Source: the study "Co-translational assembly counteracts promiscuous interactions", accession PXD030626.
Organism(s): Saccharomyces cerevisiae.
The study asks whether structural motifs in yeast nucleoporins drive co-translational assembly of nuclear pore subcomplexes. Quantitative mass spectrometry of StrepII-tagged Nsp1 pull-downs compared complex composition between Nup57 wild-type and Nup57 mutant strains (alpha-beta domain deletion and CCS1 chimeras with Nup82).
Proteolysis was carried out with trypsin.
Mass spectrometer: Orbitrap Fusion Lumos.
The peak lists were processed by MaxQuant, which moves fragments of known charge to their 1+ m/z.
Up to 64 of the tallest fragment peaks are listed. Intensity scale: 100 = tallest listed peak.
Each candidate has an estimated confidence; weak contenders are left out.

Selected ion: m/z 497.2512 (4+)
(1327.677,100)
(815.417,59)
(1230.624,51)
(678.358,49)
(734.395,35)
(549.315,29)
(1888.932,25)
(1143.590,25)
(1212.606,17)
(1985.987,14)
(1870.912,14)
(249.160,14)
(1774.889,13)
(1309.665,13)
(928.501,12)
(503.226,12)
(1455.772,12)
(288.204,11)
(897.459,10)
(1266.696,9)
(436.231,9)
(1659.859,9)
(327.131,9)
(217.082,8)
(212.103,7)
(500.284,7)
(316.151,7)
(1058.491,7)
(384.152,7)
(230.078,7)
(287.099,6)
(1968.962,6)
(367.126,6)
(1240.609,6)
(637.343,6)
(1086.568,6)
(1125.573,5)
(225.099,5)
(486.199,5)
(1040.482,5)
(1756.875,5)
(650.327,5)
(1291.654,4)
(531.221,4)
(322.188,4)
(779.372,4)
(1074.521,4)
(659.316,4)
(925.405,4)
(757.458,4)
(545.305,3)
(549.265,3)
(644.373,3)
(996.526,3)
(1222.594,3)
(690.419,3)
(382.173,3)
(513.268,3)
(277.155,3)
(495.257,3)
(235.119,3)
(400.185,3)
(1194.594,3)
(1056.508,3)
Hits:
  PNDGFKPSGGTLHELNFR [confident, 99%]
Precursor mass error: +0.1 ppm
Matched intensity: 74%
Bonds covered: 15 of 17
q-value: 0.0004
Protein: Acetyl-CoA carboxylase (ACC1, Q00955)
Position in protein: 464-481
Taxon: Saccharomyces cerevisiae
Neutral mass: 1984.976 Da
Peptide ends: one end was not made by the enzyme
Assigned peaks:
| m/z | ion |
|---|---|
| 322.188 | y2 +FR |
| 436.231 | y3 +N |
| 549.315 | y4 +L |
| 678.358 | y5 +E |
| 815.417 | y6 +H |
| 928.501 | y7 +L |
| 1086.568 | y9 +GT |
| 1143.590 | y10 +G |
| 1230.624 | y11 +S |
| 1327.677 | y12 +P |
| 1455.772 | y13 +K |
| 1659.859 | y15 +GF |
| 1774.889 | y16 +D |
| 1888.932 | y17 +N |
| 212.103 | b2 +PN |
| 327.131 | b3 +D |
| 384.152 | b4 +G |
| 531.221 | b5 +F |
| 659.316 | b6 +K |
| 1058.491 | b11 |
| 1125.573 | y10-H2O |
| 1212.606 | y11-H2O |
| 1309.665 | y12-H2O |
| 1756.875 | y16-H2O |
| 1870.912 | y17-H2O |
| 367.126 | b4-NH3 |
| 1040.482 | b11-H2O |
| 503.226 | a5 |
| 1985.987 | precursor |
| 230.078 | internal ND |
| 287.099 | internal NDG |
| 400.185 | internal PSGGT |
| 513.268 | internal PSGGTL |